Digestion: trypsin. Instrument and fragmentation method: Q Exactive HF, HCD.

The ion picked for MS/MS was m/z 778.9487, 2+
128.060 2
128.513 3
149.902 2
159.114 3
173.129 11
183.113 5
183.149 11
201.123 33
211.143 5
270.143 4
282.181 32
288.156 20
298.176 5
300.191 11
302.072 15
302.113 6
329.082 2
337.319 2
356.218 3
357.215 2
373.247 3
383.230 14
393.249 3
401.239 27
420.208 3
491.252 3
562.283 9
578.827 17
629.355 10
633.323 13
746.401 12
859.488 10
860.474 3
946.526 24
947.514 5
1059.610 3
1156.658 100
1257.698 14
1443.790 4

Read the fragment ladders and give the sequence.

The uncharged mass of the precursor at m/z 778.9487 (2+) is 1555.883 Da.

From a start of water plus a proton (19.018), the y ions read from the C-terminal end:
y 420.208: +401.190 = a gap, left open
y 491.252: +71.044 = A
y 562.283: +71.031 = A
y 633.323: +71.040 = A
y 746.401: +113.078 = L/I
y 859.488: +113.087 = L/I
y 946.526: +87.038 = S
y 1059.610: +113.084 = L/I
y 1156.658: +97.048 = P
y 1257.698: +101.040 = T
y 1443.790: +186.092 = a gap that may be W, or S + V (this step gives no order)
The whole peptide (MH+) lies 113.10 above the last y ion, matching L/I

Reading from the N-terminal end, the b series starts at a proton (1.007):
b2 201.123: +200.116 = a gap that may be L/I + S, or T + V (this step gives no order)
b3 300.191: +99.068 = V
b4 401.239: +101.048 = T

Between the cleavages of b 201.123 and y 1443.790, by the precursor mass: 87.02 = S

Putting the steps together: LSVTPLSLLAAA(401.190 Da). This is not a full sequence. Leu and Ile weigh the same, so both are written L.

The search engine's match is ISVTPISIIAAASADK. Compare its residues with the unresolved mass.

401.190 = SADK (calculated 401.191)
Whole peptide: calculated 1555.882 Da, measured 1555.883.

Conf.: 0.99
Assigned peaks:
  173.13 a2
  183.11 b2-H2O
  183.15 int PI-CO
  201.12 b2
  211.14 int PI
  270.14 int SVT-H2O
  282.18 b3-H2O
  288.16 int SVT
  298.18 int VTP
  300.19 b3
  373.25 a4
  383.23 b4-H2O
  401.24 b4
  420.21 y4
  491.25 y5
  562.28 y6
  578.83 y12^2+
  629.36 y13^2+
  633.32 y7
  746.40 y8
  859.49 y9
  946.53 y10
  1059.61 y11
  1156.66 y12
  1257.70 y13
  1443.79 y15